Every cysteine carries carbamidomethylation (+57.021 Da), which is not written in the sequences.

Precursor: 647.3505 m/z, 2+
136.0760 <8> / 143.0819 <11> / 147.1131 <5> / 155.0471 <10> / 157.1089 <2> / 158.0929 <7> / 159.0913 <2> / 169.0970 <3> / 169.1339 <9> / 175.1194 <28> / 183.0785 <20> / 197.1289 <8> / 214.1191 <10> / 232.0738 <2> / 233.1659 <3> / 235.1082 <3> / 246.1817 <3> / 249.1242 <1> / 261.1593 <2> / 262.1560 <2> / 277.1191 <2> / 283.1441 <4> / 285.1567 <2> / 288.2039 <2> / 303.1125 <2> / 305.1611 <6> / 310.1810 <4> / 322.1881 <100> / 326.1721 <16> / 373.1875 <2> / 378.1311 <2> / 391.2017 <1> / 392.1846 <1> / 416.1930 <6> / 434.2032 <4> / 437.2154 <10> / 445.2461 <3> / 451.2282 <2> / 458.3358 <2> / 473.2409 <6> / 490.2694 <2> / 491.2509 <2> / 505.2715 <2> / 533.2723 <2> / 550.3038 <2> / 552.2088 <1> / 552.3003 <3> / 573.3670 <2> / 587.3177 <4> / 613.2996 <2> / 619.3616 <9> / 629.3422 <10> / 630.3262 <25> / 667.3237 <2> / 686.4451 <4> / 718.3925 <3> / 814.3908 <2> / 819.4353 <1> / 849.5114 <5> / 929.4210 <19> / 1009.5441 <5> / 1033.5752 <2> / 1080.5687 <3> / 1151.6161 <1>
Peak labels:
m/z 147.1131: y1 +K
m/z 246.1817: y2 +V
m/z 458.3358: y4 +LV
m/z 573.3670: y5 +D
m/z 686.4451: y6 +I
m/z 849.5114: y7 +Y
m/z 1009.5441: y8 +C
m/z 505.2715: y8^2+
m/z 1080.5687: y9 +A
m/z 1151.6161: y10 +A
m/z 143.0819: b2 +AA
m/z 214.1191: b3 +A
m/z 285.1567: b4 +A
m/z 136.0760: immonium Y
Suggested sequence: AAAACYIDLVVK
Estimated probability: 90%
Alternatives: none
Bond coverage: 9 of 11
Residues whose order the peaks leave open: L9-V10

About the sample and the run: The sample was taken from Bombyx mori. Conditions of this sample: material: whole animal; time: pupa, day 3 post-pupation; stage: pupa. Cleaved with trypsin. The peptide ions were fragmented by HCD; the mass spectrometer was Orbitrap Exploris 480.